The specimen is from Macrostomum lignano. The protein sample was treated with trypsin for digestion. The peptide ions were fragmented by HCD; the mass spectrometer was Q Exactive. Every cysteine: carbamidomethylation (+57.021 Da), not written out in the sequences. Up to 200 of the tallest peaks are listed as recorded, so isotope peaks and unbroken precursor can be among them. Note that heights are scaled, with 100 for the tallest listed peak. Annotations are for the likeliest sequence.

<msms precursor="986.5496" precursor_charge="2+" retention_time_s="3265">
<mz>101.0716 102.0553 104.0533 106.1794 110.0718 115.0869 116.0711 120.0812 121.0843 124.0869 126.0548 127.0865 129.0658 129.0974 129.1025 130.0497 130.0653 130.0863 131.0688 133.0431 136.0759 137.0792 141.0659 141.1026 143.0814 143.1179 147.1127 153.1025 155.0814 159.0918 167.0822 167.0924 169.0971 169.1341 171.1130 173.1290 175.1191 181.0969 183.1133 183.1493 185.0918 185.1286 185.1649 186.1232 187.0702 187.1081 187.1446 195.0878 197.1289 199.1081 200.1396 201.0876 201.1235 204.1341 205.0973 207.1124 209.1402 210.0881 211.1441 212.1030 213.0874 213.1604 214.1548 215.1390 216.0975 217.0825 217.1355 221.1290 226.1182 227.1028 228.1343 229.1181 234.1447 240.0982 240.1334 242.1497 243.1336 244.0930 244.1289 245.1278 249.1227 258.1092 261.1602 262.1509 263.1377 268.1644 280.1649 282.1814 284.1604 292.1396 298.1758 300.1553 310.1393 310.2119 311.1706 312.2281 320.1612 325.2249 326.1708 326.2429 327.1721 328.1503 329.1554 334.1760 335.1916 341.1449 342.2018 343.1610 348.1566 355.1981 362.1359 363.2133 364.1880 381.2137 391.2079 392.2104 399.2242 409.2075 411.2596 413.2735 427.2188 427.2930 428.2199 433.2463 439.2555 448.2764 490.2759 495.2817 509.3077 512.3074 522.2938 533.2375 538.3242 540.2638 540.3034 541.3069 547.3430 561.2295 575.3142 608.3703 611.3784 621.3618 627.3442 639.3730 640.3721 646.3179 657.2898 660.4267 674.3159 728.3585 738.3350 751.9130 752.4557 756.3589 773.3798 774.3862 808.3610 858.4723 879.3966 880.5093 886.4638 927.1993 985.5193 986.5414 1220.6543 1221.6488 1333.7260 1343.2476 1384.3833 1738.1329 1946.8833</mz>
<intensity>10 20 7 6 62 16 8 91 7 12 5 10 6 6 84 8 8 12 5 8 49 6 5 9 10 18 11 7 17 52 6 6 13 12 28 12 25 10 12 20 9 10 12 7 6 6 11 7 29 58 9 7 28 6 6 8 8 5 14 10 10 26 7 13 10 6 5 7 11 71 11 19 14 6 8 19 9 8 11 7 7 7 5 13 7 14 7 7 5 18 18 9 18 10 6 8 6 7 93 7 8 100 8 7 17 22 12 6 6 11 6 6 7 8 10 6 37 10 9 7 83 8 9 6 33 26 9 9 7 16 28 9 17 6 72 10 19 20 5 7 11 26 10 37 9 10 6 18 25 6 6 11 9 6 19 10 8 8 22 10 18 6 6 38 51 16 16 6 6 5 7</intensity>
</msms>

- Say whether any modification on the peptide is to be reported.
  None.

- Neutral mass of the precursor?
  Result 1971.085 Da; calc: (m/z − 1.00728) × 2.

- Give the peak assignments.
  147.11 y1 +K | 234.14 y2 +S | 335.19 y3 +T | 448.28 y4 +L | 547.34 y5 +V | 660.43 y6 +L | 880.51 y8 +GY | 1220.65 y11 +PDQ | 1333.73 y12 +L | 199.11 b2 +TP | 328.15 b3 +E | 427.22 b4 +V | 540.30 b5 +L | 639.37 b6 +V | 752.46 b7 +L | 129.10 y1-H2O | 130.09 y1-NH3 | 181.10 b2-H2O | 310.14 b3-H2O | 409.21 b4-H2O | 522.29 b5-H2O | 621.36 b6-H2O | 171.11 a2 | 300.16 a3 | 399.22 a4 | 512.31 a5 | 611.38 a6 | 310.21 int. VLP | 312.23 int. VLV | 326.17 int. PEV | 326.24 int. LVL | 334.18 int. GYL | 341.14 int. PDQ | 342.20 int. EVL | 427.29 int. LVLT | 433.25 int. GYLV | 439.26 int. PEVL | 538.32 int. PEVLV | 561.23 int. PDQGY | 674.32 int. PDQGYL | 101.07 Imm-Q | 102.06 Imm-E | 136.08 Imm-Y | 137.08 Imm-Y isotope | 327.17 int. PEV isotope | 329.16 b3 isotope | 428.22 b4 isotope | 541.31 b5 isotope | 640.37 b6 isotope | 1221.65 y11 isotope

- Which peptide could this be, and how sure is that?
  TPEVLVLPDQGYLVLTSK
Estimated probability: 0.99